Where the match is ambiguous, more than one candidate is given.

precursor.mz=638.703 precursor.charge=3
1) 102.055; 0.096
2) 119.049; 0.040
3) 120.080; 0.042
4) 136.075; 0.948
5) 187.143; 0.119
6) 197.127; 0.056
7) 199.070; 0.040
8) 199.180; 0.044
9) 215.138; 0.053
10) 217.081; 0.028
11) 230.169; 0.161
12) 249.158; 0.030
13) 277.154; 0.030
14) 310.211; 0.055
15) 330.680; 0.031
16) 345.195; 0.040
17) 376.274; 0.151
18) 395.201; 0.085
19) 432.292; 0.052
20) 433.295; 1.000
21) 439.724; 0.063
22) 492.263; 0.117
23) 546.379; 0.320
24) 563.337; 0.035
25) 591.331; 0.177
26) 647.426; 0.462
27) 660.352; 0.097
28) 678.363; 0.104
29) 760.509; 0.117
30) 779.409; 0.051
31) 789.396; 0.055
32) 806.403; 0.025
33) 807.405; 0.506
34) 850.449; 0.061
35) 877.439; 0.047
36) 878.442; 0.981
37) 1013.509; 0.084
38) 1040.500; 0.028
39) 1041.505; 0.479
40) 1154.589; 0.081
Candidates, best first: {"(+229.16)-DFVSEAYLITLGK(+229.16)": "70%", "(+229.16)-DFVSEAYLLTLGK(+229.16)": "25%"}
Neutral mass: 1913.087 Da
Peak annotations (top candidate): {"102.055": "Imm-E", "120.080": "Imm-F", "136.075": "Imm-Y", "187.143": "internal IT-CO", "197.127": "internal IT-H2O", "199.070": "internal SE-H2O", "215.138": "internal IT", "217.081": "internal SE", "230.169": "cleaved tag", "249.158": "internal YL-CO", "277.154": "internal YL", "345.195": "b1", "376.274": "y1", "433.295": "y2", "492.263": "b2", "546.379": "y3", "563.337": "a3", "591.331": "b3", "647.426": "y4", "660.352": "b4-H2O", "678.363": "b4", "760.509": "y5", "779.409": "a5", "789.396": "b5-H2O", "807.405": "b5", "850.449": "a6", "878.442": "b6", "1013.509": "a7", "1041.505": "b7", "1154.589": "b8"}

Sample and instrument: Sample origin: Homo sapiens. Experimental condition: strain: A549; material: cells; time: 3 days after transfection; medium: DMEM with 10% fetal calf serum; mixed conditions: siControl and siKMT9alpha knock-down, 4 replicates each. The sample was digested using trypsin. MS/MS on Q Exactive, fragmentation by HCD.